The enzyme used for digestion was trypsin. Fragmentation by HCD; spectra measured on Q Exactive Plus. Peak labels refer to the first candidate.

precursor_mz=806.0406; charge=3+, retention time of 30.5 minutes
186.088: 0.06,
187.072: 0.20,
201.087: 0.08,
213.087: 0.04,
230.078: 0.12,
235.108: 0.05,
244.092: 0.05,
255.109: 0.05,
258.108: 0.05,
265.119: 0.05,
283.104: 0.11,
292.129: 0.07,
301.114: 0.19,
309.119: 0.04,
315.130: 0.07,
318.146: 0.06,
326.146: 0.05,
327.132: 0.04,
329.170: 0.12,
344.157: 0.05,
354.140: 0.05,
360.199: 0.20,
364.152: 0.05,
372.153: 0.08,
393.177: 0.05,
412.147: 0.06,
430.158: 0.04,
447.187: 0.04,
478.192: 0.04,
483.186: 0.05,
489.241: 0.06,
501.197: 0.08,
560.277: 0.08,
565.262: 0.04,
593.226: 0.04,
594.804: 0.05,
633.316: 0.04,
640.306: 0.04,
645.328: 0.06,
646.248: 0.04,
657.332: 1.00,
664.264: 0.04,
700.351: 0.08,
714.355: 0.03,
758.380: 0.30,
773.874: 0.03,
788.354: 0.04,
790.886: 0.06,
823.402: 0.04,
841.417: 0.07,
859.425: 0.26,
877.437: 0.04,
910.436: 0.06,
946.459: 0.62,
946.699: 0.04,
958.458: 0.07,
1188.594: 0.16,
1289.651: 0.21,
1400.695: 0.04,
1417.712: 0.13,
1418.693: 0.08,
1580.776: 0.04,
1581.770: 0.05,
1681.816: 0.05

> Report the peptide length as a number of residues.
It has 22 residues.

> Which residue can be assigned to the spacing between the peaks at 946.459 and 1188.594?
The match is lysine (K) with a diglycine remnant of ubiquitin: gap 242.135, residue mass 242.138.

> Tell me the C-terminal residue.
Glycine, symbol G.

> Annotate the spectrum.
186.088 -> internal GGA, 187.072 -> b2, 201.087 -> internal AE, 230.078 -> internal DGG, 235.108 -> internal YA, 244.092 -> b3, 258.108 -> internal EQ, 265.119 -> internal TY, 283.104 -> b4-H2O, 292.129 -> internal YQ, 301.114 -> b4, 315.130 -> internal GGAE, 329.170 -> y6^2+, 344.157 -> a5, 354.140 -> b5-H2O, 360.199 -> y3, 364.152 -> internal AEY, 372.153 -> b5, 393.177 -> internal TYQ, 483.186 -> b6-H2O, 489.241 -> y4, 501.197 -> b6, 560.277 -> y5, 594.804 -> y10^2+, 640.306 -> y6-NH3, 645.328 -> y11^2+, 646.248 -> b7-H2O, 657.332 -> y6, 664.264 -> b7, 700.351 -> y12-H2O^2+, 758.380 -> y7, 790.886 -> y13^2+, 841.417 -> y14^2+, 859.425 -> y8, 946.459 -> y9, 958.458 -> y16^2+, 1188.594 -> y10, 1289.651 -> y11, 1400.695 -> y12-NH3, 1417.712 -> y12, 1580.776 -> y13, 1581.770 -> y13 iso1, 1681.816 -> y14

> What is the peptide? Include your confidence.
ADGGAEYATYQTK[GG]STTPAEQRG 99%

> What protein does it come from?
Isoform B of Membrane cofactor protein (CD46, P15529-2), residues 378 to 399; it is shared, with other genes numbering 1.

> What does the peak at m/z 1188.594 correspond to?
Peak at m/z 1188.594, assigned y10: the last 10 residues (KSTTPAEQRG), charge 1+.

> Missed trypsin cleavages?
Missed cleavages: 1; C-terminal to R21.